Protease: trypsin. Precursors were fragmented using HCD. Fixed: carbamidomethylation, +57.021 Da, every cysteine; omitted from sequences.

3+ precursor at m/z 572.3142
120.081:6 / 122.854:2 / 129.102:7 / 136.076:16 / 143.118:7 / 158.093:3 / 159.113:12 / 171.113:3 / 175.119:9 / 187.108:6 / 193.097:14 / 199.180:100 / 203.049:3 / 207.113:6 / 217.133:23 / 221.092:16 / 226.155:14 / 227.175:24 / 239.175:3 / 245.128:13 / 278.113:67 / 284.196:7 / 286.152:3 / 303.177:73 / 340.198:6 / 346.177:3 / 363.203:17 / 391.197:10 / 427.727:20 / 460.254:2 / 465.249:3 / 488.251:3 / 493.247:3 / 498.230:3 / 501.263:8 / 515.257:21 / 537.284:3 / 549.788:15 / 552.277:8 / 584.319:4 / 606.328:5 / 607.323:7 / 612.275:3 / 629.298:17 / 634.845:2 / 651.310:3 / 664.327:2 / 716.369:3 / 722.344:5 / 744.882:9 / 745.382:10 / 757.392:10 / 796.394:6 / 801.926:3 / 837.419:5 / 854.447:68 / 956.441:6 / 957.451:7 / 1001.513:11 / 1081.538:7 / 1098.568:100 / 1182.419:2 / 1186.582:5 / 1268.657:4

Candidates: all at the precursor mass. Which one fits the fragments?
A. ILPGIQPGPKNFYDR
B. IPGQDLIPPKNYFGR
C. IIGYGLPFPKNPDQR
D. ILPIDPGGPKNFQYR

Candidate C, IIGYGLPFPKNPDQR. Count the b and y ions that match: 3 for A, 1 for B, 17 for C and 3 for D.

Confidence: very strong
Annotation: immonium F (120.081), immonium Y (136.076), int(IG-CO) (143.118), y1-NH3 (158.093), int(IG) (171.113), y1 (175.119), int(GY-CO) (193.097), a2 (199.180), int(PF-CO) (217.133), int(GY) (221.092), int(PK) (226.155), b2 (227.175), int(PF) (245.128), int(GYG) (278.113), b3 (284.196), y2-NH3 (286.152), y2 (303.177), int(PKN) (340.198), int(IGYG) (391.197), y7^2+ (427.727), y4-NH3 (498.230), y8^2+ (501.263), y4 (515.257), y9^2+ (549.788), int(PKNPD) (552.277), int(PFPKN) (584.319), y10^2+ (606.328), y5-NH3 (612.275), y5 (629.298), y11^2+ (634.845), y12^2+ (716.369), y13^2+ (744.882), y13^2+ M+1 (745.382), y6 (757.392), y7-NH3 (837.419), y7 (854.447), y8 (1001.513), y9-NH3 (1081.538), y9 (1098.568)